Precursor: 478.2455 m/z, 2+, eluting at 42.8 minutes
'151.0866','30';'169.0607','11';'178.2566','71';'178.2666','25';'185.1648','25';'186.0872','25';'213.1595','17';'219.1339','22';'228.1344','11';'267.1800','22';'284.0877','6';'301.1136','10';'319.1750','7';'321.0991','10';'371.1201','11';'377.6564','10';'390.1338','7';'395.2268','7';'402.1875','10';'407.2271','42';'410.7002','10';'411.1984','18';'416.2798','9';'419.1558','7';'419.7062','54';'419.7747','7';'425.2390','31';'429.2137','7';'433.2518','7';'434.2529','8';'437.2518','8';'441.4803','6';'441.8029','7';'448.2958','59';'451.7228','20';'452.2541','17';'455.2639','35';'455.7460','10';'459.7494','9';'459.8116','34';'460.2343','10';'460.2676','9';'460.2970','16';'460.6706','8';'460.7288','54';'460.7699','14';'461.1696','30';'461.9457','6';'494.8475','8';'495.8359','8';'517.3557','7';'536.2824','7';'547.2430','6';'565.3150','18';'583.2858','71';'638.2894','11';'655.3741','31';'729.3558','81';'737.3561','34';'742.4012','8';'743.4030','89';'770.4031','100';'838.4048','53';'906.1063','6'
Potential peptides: {"GQDSIHVTV": "99%"}
Modified residues: none
Molecular formula: C40H66N12O15
Precursor mass error: -0.6 ppm
Share of listed intensity explained: 30%
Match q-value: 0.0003
Protein: von Willebrand factor (VWF, P04275)
Protein positions: 1531-1539
Taxon: Homo sapiens
Order not shown by the fragments: G1-Q2, S4-I5
Explained peaks:
'151.0866','30' <?>;'169.0607','11' <b2-NH3>;'178.2566','71' <?>;'178.2666','25' <?>;'185.1648','25' <?>;'186.0872','25' <b2>;'213.1595','17' <?>;'219.1339','22' <y2>;'228.1344','11' <y4++>;'267.1800','22' <?>;'284.0877','6' <b3-NH3>;'301.1136','10' <b3>;'319.1750','7' <?>;'321.0991','10' <?>;'371.1201','11' <b4-NH3>;'377.6564','10' <?>;'390.1338','7' <?>;'395.2268','7' <?>;'402.1875','10' <?>;'407.2271','42' <?>;'410.7002','10' <b8-H2O++>;'411.1984','18' <?>;'416.2798','9' <?>;'419.1558','7' <?>;'419.7062','54' <b8++>;'419.7747','7' <?>;'425.2390','31' <?>;'429.2137','7' <?>;'433.2518','7' <?>;'434.2529','8' <?>;'437.2518','8' <y4-H2O>;'441.4803','6' <?>;'441.8029','7' <?>;'448.2958','59' <?>;'451.7228','20' <?>;'452.2541','17' <?>;'455.2639','35' <y4>;'455.7460','10' <?>;'459.7494','9' <?>;'459.8116','34' <?>;'460.2343','10' <?>;'460.2676','9' <?>;'460.2970','16' <?>;'460.6706','8' <?>;'460.7288','54' <?>;'460.7699','14' <?>;'461.1696','30' <?>;'461.9457','6' <?>;'494.8475','8' <?>;'495.8359','8' <?>;'517.3557','7' <?>;'536.2824','7' <?>;'547.2430','6' <?>;'565.3150','18' <?>;'583.2858','71' <?>;'638.2894','11' <b6>;'655.3741','31' <y6>;'729.3558','81' <?>;'737.3561','34' <b7>;'742.4012','8' <?>;'743.4030','89' <?>;'770.4031','100' <y7>;'838.4048','53' <b8>;'906.1063','6' <?>

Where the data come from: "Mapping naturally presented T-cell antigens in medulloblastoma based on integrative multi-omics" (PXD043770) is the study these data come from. The sample was obtained from Homo sapiens. Experimental condition: material: brain tumor tissue; clinical group: medulloblastoma; extract: HLA class I immunoprecipitation (W6/32). Protease: none. Acquisition details: instrument Orbitrap Fusion Lumos, fragmentation CID.